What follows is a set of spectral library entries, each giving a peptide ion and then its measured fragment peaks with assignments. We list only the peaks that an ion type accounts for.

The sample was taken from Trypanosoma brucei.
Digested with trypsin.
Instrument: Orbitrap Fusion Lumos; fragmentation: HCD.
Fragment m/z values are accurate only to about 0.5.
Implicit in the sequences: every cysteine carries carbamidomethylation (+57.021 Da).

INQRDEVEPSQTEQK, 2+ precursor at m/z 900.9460
147.12:10 y1 / 257.17:11 y2-18 / 258.16:20 y2-17 /
275.20:17 y2 / 386.22:11 y3-18 / 404.27:6 y3 /
505.29:18 y4 / 512.36:4 b4 / 627.40:8 b5 /
633.41:4 y5 / 720.42:4 y6 / 756.45:14 b6 /
757.39:5 b6+i / 787.51:6 y13^2 / 799.44:5 y7-18 /
800.47:9 y7-17 / 817.49:52 y7 / 818.51:16 y7+i /
827.55:4 a7 / 844.61:6 y14^2 / 855.49:23 b7 /
856.49:8 b7+i / 892.28:43 parent-18^2 / 928.54:4 y8-18 /
946.50:10 y8 / 947.58:4 y8+i / 956.56:12 a8 /
984.55:100 b8 / 985.54:39 b8+i / 1045.64:4 y9 /
1150.67:4 b10-18 / 1168.62:10 b10 / 1169.59:6 b10+i /
1268.65:7 a11 / 1296.70:21 b11 / 1297.68:13 b11+i /
1369.78:6 a12 / 1397.78:9 b12 / 1398.78:6 b12+i /
1498.80:9 a13 / 1526.75:29 b13 / 1527.78:21 b13+i /
1654.86:8 b14 / 1655.89:7 b14+i
Assignment confidence: 0.99

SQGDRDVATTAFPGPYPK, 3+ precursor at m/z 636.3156
216.15:11 b2 / 226.18:7 y2-18 / 244.21:23 y2 /
256.13:6 b3-17 / 329.92:32 y6^2 / 403.42:10 y7^2 /
415.27:24 b8^2 / 456.71:6 b9-18^2 / 489.57:9 y9^2 /
504.34:12 y4 / 507.31:16 b10-18^2 or y14^3 / 658.42:100 y6 /
758.48:16 b7 / 805.53:26 y7 / 806.55:14 y7+i /
829.44:23 b8 / 830.42:9 b8+i / 846.45:8 y16^2 /
876.54:14 y8 / 912.51:8 b9-18 / 930.51:8 b9 /
977.60:10 y9 / 978.57:8 y9+i / 1031.53:7 b10 /
1084.54:8 b11-18 / 1085.60:11 b11-17 / 1102.62:21 b11 /
1103.60:9 b11+i / 1249.65:7 b12
Assignment confidence: 0.99

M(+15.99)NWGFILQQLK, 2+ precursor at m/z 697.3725
129.12:37 y1-18 / 130.09:72 y1-17 / 147.15:44 y1 /
159.06:63 imm W / 242.16:20 y2-18 / 245.06:20 b2-17 /
262.11:50 b2 / 370.27:28 y3-18 / 388.31:19 y3 /
448.26:43 b3 / 498.25:20 y4-18 / 505.27:21 b4 /
516.31:27 y4 / 629.40:39 y5 / 742.58:25 y6 /
889.62:22 y7 / 946.59:100 y8 / 947.56:53 y8+i /
1132.73:24 y9
Assignment confidence: 0.99

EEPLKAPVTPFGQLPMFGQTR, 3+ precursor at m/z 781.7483
175.15:6 y1 / 241.12:4 b2-18 / 338.20:3 b3-18 /
418.69:10 y7^2 / 461.32:8 y4 / 608.37:16 y5 /
609.37:5 y5+i / 650.44:6 b6-18 / 668.45:7 b6 /
739.43:9 y6 / 819.47:6 y7-17 / 836.48:100 y7 /
837.46:45 y7+i / 947.58:7 b9-18 / 949.57:11 y8 /
950.56:6 y8+i / 965.57:7 b9 / 966.54:4 b9+i /
1077.61:4 y9 / 1134.66:9 y10 / 1135.63:5 y10+i /
1281.70:4 y11 / 1378.74:5 y12 / 1379.81:4 y12+i
Assignment confidence: 0.99

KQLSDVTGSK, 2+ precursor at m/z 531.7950
129.15:100 y1-18 / 147.15:16 y1 / 216.15:6 y2-18 /
234.16:11 y2 / 239.22:17 b2-18 / 240.15:24 b2-17 /
257.14:8 b2 / 291.21:22 y3 / 352.33:6 b3-18 /
370.25:9 b3 / 374.24:5 y4-18 / 392.26:28 y4 /
393.28:6 y4+i / 491.35:27 y5 / 555.35:4 b5-17 /
572.41:7 b5 / 606.34:10 y6 / 671.45:5 b6 /
693.39:42 y7 / 694.40:15 y7+i / 788.46:7 y8-18 /
806.51:83 y8 / 807.46:33 y8+i / 829.49:4 b8 /
899.50:5 b9-17 / 916.54:14 b9 / 917.53:36 y9-17 /
918.57:15 y9-17+i / 934.54:43 y9 / 935.55:22 y9+i
Assignment confidence: 0.99